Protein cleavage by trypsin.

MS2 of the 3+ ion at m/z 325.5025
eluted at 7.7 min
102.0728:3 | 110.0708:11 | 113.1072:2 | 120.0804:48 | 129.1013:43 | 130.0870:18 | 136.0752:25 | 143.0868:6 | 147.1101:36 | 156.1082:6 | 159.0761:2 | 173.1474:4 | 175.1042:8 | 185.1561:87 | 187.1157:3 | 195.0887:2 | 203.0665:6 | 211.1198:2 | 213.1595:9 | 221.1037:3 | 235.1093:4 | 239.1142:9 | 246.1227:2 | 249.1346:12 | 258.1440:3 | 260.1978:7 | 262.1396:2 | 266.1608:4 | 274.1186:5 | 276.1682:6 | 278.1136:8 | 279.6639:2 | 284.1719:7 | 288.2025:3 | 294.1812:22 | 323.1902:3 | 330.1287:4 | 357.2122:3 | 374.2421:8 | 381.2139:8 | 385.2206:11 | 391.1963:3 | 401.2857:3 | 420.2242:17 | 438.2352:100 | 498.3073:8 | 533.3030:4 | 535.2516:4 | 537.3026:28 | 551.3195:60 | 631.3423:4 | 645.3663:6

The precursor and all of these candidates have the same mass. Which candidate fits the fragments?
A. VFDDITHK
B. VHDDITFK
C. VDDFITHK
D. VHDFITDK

Option C. Matched fragment ions of the b and y series: 4 for A, 2 for B, 7 for C and 2 for D.

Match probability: 0.99
Peaks accounted for: 110.0708 is imm(H) | 120.0804 is imm(F) | 129.1013 is y_1-H2O | 130.0870 is y_1-NH3 | 147.1101 is y_1 | 266.1608 is y_2-H2O | 284.1719 is y_2 | 323.1902 is y_5++ | 330.1287 is b_3 | 385.2206 is y_3 | 498.3073 is y_4 | 645.3663 is y_5